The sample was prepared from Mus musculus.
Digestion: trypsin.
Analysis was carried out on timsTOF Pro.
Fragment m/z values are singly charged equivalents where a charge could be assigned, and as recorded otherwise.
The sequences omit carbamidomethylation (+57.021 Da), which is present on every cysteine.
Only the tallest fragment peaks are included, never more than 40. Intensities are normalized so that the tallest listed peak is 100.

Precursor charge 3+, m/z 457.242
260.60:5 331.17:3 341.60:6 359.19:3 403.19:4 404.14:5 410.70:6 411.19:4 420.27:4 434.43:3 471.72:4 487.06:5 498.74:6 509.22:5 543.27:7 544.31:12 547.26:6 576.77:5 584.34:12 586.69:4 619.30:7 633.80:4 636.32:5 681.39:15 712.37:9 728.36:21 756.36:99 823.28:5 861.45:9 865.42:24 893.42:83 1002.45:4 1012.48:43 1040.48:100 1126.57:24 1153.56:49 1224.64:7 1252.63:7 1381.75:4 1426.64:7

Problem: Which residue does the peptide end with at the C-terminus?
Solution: V (valine).

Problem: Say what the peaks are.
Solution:
b4: 619.30
b5: 756.36
b6: 893.42
b7: 1040.48
b8: 1153.56
b9: 1252.63
a5: 728.36
a6: 865.42
a7: 1012.48
a9: 1224.64

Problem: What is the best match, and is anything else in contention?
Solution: FREWHHFLVV, probability 0.95

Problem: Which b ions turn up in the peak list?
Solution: b4, b5, b6, b7, b8 and b9.

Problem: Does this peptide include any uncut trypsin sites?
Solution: 1, on the C-terminal side of R2.

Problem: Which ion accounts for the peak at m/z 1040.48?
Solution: m/z 1040.48 is assigned as b7, that is, the first 7 residues (FREWHHF), charge 1+.